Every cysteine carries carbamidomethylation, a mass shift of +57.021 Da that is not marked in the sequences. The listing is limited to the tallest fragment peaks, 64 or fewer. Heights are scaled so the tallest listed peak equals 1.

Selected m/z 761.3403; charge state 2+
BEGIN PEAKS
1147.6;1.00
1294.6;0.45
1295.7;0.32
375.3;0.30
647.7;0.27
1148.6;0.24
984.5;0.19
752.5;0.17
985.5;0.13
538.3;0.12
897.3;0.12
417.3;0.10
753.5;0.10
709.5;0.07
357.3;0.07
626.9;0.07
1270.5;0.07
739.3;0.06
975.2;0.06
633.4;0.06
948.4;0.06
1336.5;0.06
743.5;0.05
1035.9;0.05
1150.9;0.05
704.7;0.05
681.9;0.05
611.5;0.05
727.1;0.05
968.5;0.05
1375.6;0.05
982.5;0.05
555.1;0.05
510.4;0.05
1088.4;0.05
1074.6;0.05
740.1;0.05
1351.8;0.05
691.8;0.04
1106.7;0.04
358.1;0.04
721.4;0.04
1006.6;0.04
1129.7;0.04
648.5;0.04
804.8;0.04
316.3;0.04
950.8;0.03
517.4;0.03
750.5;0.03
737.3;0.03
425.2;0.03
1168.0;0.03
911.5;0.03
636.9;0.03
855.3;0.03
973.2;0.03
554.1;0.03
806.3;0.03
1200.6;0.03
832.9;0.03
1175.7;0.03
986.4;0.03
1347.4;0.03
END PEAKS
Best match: NLFYSDDLEYDK
Estimated probability: 99%
Mods: none; Molecular formula: C69H96N14O25; Precursor error: -0.7 ppm; Matched intensity: 63%; Order taken from the database: N1-L2, Y10-D11
Fragment assignments:
  425.2 y3
  897.3 y7
  984.5 y8
  1147.6 y9
  1294.6 y10
  647.7 y10++
  375.3 b3
  538.3 b4
  855.3 b7
  968.5 b8
  1375.6 b11
  357.3 b3-H2O
  510.4 a4
  752.5 parent-H2O++
  985.5 y8 iso1
  1148.6 y9 iso1
  1295.7 y10 iso1

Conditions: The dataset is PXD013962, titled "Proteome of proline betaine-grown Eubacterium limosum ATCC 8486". Organism: Eubacterium limosum. The study asks which enzymes let the human gut acetogen Eubacterium limosum demethylate proline betaine to N-methyl proline. Cells grown on defined medium with proline betaine were profiled by proteomics, and the proteomes were compared with lactate-grown cells to find the proline betaine:tetrahydrofolate methyltransferase system. The sample was digested using trypsin. Instrument used: Orbitrap Fusion. Fragment tolerance: 0.5 m/z.